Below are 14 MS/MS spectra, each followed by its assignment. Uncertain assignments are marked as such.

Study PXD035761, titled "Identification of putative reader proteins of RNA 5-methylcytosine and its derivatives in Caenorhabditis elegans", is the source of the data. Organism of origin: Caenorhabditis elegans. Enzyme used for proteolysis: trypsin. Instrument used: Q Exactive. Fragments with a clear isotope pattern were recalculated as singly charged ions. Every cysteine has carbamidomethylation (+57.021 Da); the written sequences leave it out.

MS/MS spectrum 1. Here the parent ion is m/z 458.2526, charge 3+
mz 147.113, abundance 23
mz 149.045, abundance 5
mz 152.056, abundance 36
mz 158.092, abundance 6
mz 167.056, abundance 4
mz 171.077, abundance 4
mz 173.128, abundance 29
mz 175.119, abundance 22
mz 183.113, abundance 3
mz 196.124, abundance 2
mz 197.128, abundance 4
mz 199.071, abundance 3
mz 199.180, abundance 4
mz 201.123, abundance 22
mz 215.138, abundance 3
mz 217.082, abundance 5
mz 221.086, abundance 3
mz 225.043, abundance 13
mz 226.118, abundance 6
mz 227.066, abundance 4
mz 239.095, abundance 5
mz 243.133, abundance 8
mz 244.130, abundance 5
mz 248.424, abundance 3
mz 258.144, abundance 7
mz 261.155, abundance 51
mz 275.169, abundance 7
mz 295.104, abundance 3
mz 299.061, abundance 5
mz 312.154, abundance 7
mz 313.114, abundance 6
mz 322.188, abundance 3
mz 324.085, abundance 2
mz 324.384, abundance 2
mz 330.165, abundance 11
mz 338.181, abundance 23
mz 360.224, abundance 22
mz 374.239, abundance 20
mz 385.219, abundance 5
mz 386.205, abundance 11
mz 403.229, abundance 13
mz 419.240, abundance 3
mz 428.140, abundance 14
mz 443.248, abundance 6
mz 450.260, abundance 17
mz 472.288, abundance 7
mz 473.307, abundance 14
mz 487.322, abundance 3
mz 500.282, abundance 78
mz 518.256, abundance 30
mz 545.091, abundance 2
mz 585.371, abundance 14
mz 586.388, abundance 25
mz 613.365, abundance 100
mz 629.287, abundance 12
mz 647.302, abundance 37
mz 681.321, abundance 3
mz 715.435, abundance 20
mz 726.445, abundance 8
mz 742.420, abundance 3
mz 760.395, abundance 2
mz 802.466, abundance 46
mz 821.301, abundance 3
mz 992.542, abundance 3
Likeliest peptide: TRLELLEN(deam)QQK [99%]
PTMs: deamidation on N8
Calculated mass: 1371.7358 Da
Error: +0.1 ppm
Neutral mass: 1371.736 Da
Order taken from the database: T1-E4
Ions assigned:
147.11,y1
275.17,y2
403.23,y3
518.26,y4
647.30,y5
500.28,b4
613.37,b5
726.45,b6
258.14,y2-NH3
385.22,y3-H2O
386.21,y3-NH3
629.29,y5-H2O
419.24,b7-H2O^2+
472.29,a4
585.37,a5

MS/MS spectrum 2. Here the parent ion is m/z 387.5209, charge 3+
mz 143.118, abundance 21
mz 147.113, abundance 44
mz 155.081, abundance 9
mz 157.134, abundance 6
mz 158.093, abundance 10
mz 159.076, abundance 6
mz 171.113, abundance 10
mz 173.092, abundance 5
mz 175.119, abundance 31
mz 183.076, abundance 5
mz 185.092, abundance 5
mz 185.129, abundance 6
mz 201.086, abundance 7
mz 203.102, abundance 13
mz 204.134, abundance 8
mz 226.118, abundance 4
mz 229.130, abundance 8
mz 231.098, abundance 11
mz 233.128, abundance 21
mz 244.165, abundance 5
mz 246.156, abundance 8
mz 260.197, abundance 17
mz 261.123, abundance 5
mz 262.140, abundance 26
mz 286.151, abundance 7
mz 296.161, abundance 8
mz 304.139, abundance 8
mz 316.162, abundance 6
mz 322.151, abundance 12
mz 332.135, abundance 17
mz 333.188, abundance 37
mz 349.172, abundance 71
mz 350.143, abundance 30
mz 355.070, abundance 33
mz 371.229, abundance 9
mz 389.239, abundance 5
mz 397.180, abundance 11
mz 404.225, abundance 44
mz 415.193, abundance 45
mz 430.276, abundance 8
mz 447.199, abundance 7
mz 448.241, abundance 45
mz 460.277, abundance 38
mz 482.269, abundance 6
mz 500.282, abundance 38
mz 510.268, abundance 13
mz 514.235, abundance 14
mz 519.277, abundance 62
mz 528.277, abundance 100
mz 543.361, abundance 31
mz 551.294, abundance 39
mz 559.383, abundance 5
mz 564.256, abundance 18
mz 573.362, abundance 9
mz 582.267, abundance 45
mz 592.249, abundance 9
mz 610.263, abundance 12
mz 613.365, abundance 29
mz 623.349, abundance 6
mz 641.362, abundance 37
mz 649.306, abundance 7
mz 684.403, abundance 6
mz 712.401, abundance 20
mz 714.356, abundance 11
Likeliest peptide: (+26)-EGHPYFASAR [60%]
Neutral mass: 1159.541 Da
Ions assigned:
175.12,y1
246.16,y2
333.19,y3
404.23,y4
551.29,y5
714.36,y6
350.14,b3
447.20,b4
610.26,b5
158.09,y1-NH3
229.13,y2-NH3
316.16,y3-NH3
349.17,y6-NH3^2+
332.14,b3-H2O
592.25,b5-H2O
185.09,a2
322.15,a3
582.27,a5

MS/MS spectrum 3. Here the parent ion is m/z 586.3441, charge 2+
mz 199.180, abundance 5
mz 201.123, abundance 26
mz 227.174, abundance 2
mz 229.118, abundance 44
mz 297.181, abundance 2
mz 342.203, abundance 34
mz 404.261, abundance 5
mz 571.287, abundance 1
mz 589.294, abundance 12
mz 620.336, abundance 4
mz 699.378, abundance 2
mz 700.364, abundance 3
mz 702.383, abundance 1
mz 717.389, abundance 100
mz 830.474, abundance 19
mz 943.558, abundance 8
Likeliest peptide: DIIIPSETRK [90%]
PTMs: none
Calculated mass: 1170.6608 Da
Error: +10.9 ppm
Neutral mass: 1170.674 Da
Peptide ends: one end was not made by the enzyme
Order taken from the database: D1-I2, S6-E7, T8-K10
Ions assigned:
404.26,y3
620.34,y5
717.39,y6
830.47,y7
943.56,y8
229.12,b2
342.20,b3
699.38,y6-H2O
700.36,y6-NH3
201.12,a2
199.18,int II-CO
227.17,int II
571.29,int PSETR

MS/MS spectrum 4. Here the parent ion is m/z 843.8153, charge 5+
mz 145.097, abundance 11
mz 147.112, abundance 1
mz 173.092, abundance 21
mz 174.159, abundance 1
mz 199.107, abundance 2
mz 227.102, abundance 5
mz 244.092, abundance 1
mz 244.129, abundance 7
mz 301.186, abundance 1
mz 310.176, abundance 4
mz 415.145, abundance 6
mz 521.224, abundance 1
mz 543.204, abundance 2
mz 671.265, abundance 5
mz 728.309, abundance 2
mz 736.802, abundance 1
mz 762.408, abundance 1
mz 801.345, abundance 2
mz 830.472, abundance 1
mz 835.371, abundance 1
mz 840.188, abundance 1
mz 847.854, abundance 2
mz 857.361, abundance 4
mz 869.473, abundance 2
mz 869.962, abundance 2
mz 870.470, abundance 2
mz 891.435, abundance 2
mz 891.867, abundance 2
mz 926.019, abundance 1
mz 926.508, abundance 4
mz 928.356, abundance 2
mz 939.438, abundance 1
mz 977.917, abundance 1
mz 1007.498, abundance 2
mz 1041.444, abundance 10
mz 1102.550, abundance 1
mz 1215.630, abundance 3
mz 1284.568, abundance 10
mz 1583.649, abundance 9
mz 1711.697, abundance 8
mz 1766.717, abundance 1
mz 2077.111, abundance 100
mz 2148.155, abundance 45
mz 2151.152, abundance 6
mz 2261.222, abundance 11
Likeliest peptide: TAAPN(deam)GGWHYDIPSDDQQIAPEITLLYRPGHYDVIYK [75%]
Neutral mass: 4214.040 Da
Ions assigned:
147.11,y1
310.18,y2
762.41,y12^2+
869.47,y14^2+
926.02,y15^2+
2077.11,y17
2148.16,y18
2261.22,y19
173.09,b2
244.13,b3
1284.57,b12
1583.65,b15
977.92,b18^2+
145.10,a2
199.11,int PE-CO
227.10,int PE
244.09,int DQ
415.15,int PSDD
543.20,int PSDDQ
671.27,int PSDDQQ

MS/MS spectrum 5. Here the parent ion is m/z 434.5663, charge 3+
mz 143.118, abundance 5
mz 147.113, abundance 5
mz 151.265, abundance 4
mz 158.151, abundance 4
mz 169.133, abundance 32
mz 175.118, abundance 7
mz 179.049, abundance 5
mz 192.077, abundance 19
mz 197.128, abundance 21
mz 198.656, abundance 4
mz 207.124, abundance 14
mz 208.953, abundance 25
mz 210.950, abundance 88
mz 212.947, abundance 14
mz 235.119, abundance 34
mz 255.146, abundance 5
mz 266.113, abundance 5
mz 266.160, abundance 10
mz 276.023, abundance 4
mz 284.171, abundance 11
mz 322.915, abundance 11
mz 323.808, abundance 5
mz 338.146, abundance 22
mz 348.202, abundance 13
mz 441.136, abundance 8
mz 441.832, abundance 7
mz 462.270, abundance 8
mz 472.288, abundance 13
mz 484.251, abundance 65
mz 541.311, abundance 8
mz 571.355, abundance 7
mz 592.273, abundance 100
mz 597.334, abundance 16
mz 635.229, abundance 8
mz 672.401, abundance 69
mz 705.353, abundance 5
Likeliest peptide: (+26)-AHIEDLLAEHK [85%]
PTMs: an acetaldehyde adduct on the N-terminus
Calculated mass: 1300.6776 Da
Error: -0.4 ppm
Neutral mass: 1300.677 Da
Order taken from the database: A1-H2, E4-D5, A8-E9
Ions assigned:
147.11,y1
284.17,y2
484.25,y4
597.33,y5
235.12,b2
348.20,b3
592.27,b5
705.35,b6
266.16,y2-H2O
207.12,a2
338.15,int AEH

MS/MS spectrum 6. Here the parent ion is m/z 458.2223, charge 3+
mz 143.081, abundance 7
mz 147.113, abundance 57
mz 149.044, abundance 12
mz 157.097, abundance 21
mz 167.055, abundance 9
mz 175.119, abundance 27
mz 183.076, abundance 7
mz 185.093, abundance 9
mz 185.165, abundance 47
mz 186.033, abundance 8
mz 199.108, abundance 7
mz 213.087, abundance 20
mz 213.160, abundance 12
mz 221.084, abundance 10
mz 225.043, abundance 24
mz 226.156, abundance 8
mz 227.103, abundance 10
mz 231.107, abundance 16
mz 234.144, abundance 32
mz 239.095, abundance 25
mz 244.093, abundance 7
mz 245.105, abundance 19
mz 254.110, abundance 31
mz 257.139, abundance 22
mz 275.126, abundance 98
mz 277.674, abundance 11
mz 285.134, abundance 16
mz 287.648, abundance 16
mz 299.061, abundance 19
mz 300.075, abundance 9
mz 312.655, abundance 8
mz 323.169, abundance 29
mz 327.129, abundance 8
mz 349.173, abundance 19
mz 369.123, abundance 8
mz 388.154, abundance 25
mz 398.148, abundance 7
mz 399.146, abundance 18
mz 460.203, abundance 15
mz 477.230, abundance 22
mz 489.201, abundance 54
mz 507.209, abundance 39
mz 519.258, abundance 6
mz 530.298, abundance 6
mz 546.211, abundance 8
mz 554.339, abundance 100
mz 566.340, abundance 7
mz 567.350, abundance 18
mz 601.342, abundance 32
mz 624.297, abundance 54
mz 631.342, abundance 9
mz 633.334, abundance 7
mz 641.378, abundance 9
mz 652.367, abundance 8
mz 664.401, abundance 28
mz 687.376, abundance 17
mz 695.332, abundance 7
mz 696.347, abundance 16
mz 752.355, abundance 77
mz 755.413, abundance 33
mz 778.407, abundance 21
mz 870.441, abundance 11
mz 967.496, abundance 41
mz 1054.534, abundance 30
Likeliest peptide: HHMTIGAFQDSK at M+1 [99%]
PTMs: none
Calculated mass: 1370.6401 Da
Neutral mass: 1371.645 Da (M+1 peak)
Order taken from the database: M3-T4
Ions assigned:
147.11,y1
234.14,y2
349.17,y3
477.23,y4
624.30,y5
312.66,y5^2+
695.33,y6
752.36,y7
275.13,b2
507.21,b4
254.11,b4^2+
460.20,y4-NH3
388.15,b3-H2O
489.20,b4-H2O
245.11,b4-H2O^2+

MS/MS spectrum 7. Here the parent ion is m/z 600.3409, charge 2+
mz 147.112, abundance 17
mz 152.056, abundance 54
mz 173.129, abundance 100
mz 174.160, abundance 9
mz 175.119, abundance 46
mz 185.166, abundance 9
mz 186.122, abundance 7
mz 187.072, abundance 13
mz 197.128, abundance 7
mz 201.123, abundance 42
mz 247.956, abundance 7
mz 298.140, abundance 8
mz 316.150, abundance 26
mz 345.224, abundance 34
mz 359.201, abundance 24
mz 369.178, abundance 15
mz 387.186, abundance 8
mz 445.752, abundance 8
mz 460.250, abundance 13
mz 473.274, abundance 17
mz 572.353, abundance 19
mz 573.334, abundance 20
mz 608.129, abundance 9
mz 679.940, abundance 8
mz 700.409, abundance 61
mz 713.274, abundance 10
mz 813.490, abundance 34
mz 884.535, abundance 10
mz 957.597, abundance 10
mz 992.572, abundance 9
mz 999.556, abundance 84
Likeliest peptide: SLN(deam)ALQQVVAR [99%]
PTMs: deamidation on N3
Calculated mass: 1198.6670 Da
Error: +0.2 ppm
Neutral mass: 1198.667 Da
Order taken from the database: S1-L2, Q7-V8, V9-A10
Ions assigned:
175.12,y1
345.22,y3
572.35,y5
700.41,y6
813.49,y7
884.54,y8
999.56,y9
201.12,b2
316.15,b3
387.19,b4
298.14,b3-H2O
369.18,b4-H2O
173.13,a2
187.07,int N(deam)A

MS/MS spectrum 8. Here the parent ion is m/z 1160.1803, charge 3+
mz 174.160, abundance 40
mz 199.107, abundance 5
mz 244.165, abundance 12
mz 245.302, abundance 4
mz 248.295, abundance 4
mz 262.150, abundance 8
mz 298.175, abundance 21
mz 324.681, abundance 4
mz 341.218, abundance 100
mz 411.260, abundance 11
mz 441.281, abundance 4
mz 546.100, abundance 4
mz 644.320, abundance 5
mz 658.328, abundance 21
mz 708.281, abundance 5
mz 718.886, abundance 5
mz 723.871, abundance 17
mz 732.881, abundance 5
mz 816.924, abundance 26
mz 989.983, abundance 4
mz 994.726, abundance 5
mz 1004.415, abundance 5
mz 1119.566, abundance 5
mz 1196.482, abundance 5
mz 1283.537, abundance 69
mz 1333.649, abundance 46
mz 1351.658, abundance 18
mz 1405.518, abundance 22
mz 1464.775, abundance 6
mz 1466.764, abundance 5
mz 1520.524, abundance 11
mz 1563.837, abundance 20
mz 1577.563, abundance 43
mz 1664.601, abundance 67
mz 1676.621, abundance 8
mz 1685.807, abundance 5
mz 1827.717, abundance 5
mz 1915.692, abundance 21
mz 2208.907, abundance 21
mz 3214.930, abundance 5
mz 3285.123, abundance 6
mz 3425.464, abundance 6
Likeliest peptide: TPVIGMPHAASTTSLVSYSGDGDDDDEDSSEPPK at M+1 [90%]
PTMs: none
Calculated mass: 3476.5049 Da
Neutral mass: 3477.519 Da (M+1 peak)
Order taken from the database: T1-P2, G5-S14, S17-Y18, G22-D28, S29-E31, P33-K34
Ions assigned:
244.17,y2
341.22,y3
644.32,y6
1405.52,y13
1520.52,y14
1577.56,y15
1664.60,y16
199.11,b2
298.18,b3
411.26,b4
1351.66,b14
1464.78,b15
732.88,b15^2+
1563.84,b16
1333.65,b14-H2O
723.87,b15-H2O^2+
816.92,b17-H2O^2+

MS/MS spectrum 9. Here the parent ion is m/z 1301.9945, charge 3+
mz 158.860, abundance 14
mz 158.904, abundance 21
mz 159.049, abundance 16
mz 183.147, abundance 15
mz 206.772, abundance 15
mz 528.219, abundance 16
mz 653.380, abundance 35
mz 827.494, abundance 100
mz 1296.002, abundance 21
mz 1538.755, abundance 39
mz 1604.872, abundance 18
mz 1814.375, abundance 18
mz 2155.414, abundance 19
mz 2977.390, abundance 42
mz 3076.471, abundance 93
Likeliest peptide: TLYDNVDVVTIRENTEGEYSGIEHEIVPGVVQSIK at M+1 [60%]
Neutral mass: 3902.962 Da (M+1 peak)
Ions assigned:
827.49,y8
653.38,y12^2+
1604.87,y15
2977.39,b26
3076.47,b27
1538.76,b27^2+
1296.00,prec-NH3^3+

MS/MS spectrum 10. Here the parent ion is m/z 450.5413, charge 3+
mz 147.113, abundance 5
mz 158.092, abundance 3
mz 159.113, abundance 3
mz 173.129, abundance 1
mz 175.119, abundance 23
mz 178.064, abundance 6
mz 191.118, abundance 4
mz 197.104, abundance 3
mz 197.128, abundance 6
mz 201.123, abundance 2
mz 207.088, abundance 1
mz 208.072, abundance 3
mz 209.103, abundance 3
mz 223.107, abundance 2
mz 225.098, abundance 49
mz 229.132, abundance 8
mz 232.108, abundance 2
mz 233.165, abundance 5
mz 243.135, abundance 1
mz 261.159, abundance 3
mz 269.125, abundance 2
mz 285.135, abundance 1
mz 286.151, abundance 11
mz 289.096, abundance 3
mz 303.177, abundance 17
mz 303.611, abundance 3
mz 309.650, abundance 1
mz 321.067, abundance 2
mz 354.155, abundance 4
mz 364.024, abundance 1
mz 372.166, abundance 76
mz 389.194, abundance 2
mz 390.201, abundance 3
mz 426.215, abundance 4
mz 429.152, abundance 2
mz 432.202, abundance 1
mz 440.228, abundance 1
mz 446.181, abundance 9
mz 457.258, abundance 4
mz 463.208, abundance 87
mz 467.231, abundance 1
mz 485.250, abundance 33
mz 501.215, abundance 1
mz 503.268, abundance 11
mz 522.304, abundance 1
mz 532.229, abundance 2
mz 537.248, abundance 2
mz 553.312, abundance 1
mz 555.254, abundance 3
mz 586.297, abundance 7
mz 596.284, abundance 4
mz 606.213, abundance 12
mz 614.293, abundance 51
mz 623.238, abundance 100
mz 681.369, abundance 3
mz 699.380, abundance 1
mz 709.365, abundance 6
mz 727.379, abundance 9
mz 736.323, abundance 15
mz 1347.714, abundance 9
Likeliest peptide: SHFIELCCQR [99%]
PTMs: only the fixed ones
Calculated mass: 1348.6016 Da
Error: +0.3 ppm
Neutral mass: 1348.602 Da
Peptide ends: one end was not made by the enzyme
Order taken from the database: S1-H2
Ions assigned:
175.12,y1
303.18,y2
463.21,y3
232.11,y3^2+
623.24,y4
736.32,y5
225.10,b2
372.17,b3
485.25,b4
614.29,b5
727.38,b6
158.09,y1-NH3
286.15,y2-NH3
446.18,y3-NH3
606.21,y4-NH3
303.61,y4-NH3^2+
207.09,b2-H2O
354.16,b3-H2O
596.28,b5-H2O
709.37,b6-H2O
197.10,a2
457.26,a4
586.30,a5
699.38,a6
233.17,int FI-CO
243.14,int IE
261.16,int FI
285.14,int HF
289.10,int CQ
321.07,int CC
390.20,int FIE

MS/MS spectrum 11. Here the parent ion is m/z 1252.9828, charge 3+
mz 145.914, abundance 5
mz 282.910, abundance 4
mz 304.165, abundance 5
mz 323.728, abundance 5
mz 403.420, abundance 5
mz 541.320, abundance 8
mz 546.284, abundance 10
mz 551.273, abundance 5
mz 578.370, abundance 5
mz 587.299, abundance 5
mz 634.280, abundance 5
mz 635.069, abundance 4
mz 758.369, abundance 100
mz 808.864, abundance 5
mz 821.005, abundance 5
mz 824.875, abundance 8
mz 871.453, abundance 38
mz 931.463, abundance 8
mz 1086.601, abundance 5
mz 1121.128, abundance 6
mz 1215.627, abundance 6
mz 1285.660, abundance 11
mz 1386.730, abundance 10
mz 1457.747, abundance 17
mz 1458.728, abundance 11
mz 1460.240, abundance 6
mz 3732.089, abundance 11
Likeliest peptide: AAKAVIANAPSSDAHVQQLEQAVATAETLIPDLEER [60%]
Neutral mass: 3755.927 Da
Ions assigned:
304.17,y2
546.28,y4
758.37,y6
871.45,y7
1285.66,y11
1386.73,y12
1457.75,y13

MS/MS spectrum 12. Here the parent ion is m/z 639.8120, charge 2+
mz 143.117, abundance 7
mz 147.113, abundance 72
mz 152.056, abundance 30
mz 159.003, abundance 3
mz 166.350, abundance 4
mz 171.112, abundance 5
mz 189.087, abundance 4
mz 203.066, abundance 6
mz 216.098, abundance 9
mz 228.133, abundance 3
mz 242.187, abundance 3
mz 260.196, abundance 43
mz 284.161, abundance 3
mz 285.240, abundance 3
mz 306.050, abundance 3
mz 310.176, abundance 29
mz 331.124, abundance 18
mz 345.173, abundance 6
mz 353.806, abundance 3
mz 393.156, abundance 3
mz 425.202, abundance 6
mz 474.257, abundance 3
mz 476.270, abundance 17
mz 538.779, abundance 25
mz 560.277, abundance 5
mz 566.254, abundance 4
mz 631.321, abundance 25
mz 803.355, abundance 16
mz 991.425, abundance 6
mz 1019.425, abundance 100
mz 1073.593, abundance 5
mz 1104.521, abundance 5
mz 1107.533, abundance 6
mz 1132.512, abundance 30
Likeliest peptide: SDQ(deam)SRLDSELK [85%]
PTMs: deamidation on Q3
Calculated mass: 1277.6099 Da
Error: -0.4 ppm
Neutral mass: 1277.609 Da
Order taken from the database: S1-D2, S4-D7, S8-E9
Ions assigned:
147.11,y1
260.20,y2
476.27,y4
474.26,y8^2+
538.78,y9^2+
203.07,b2
803.36,b7
1019.43,b9
1132.51,b10
242.19,y2-H2O
991.43,a9
1104.52,a10

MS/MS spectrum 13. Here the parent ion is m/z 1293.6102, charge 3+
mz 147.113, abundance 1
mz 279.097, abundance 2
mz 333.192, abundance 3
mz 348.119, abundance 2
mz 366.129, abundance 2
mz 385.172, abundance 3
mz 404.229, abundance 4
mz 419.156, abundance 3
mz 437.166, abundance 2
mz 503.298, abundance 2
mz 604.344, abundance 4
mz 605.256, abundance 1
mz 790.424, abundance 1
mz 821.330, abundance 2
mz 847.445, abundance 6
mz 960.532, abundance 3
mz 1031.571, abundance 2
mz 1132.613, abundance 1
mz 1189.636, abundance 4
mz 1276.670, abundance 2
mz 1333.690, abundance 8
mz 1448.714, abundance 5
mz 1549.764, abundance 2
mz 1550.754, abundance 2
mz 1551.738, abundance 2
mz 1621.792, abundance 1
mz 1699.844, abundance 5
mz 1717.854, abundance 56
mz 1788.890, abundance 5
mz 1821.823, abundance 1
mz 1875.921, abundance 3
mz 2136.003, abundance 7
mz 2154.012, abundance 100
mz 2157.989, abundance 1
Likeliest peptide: DM(ox)IATTPAPAQPKQFEGRCAHVDGEAVFSIGVCSSK at M+1 [10%]; alternatively DM(ox)IATTPAPAQPKQ(deam)FEGRCAHVDGEAVFSIGVCSSK [10%]; alternatively DM(ox)IATTPAPAQ(deam)PKQFEGRCAHVDGEAVFSIGVCSSK [10%]
Neutral mass: 3877.809 Da (M+1 peak)
Ions assigned, taking the likeliest candidate:
147.11,y1
2136.00,y20
1448.71,b14-H2O

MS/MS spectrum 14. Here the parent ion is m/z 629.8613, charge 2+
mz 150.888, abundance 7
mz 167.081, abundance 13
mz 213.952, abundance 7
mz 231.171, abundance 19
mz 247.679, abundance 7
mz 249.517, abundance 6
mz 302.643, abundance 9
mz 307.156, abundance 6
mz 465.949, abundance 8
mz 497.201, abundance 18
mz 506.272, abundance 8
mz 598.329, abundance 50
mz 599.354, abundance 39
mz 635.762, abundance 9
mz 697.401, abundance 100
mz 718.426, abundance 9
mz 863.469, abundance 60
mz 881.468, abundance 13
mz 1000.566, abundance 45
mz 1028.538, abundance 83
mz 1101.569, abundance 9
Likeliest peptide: RQVVDVPSFIV [85%]
PTMs: none
Calculated mass: 1257.7081 Da
Error: -0.1 ppm
Neutral mass: 1257.708 Da
Peptide ends: one end was not made by the enzyme
Order taken from the database: R1-D5, P7-S8, I10-V11
Ions assigned:
231.17,y2
598.33,b5
697.40,b6
881.47,b8
1028.54,b9
863.47,b8-H2O
506.27,b9-NH3^2+